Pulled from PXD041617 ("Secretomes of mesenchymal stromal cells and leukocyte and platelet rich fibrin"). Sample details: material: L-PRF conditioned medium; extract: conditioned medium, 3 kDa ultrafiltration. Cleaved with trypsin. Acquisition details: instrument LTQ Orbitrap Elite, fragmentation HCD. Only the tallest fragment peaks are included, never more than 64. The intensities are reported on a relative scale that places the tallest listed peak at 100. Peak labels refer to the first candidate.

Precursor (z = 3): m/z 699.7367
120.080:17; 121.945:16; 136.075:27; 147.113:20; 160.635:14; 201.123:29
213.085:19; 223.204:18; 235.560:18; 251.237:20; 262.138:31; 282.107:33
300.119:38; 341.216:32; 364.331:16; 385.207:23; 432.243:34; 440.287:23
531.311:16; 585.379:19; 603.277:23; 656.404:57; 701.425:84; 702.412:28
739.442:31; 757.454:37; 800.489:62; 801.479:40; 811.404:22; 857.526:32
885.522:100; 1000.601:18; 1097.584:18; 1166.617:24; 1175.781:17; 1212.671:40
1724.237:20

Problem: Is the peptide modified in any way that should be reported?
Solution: No, there is none to report.

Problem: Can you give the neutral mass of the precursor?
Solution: Mass (neutral) 2096.188 Da, computed as (m/z − 1.00728) × 3.

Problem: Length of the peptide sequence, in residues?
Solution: The peptide is 20 residues long.

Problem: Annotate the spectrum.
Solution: 147.113 is y1; 262.138 is y2; 432.243 is y4; 531.311 is y5; 701.425 is y7; 800.489 is y8; 1000.601 is y10; 1212.671 is y12; 201.123 is b2; 656.404 is b6; 757.454 is b7; 885.522 is b8; 1097.584 is b10; 739.442 is b7-H2O; 1166.617 is b11-H2O; 213.085 is internal-PD; 282.107 is internal-PDS-H2O; 300.119 is internal-PDS; 341.216 is internal-GIVA; 385.207 is internal-VAVD

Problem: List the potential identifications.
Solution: SLRISVTQPDSIVGIVAVDK, probability 0.99

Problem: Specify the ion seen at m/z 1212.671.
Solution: Peak at m/z 1212.671, assigned y12: the last 12 residues (PDSIVGIVAVDK), charge 1+.

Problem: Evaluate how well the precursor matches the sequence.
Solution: A theoretical m/z of 699.7353 puts the error at +2.0 ppm.

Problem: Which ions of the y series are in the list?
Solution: y1, y2, y4, y5, y7, y8, y10 and y12.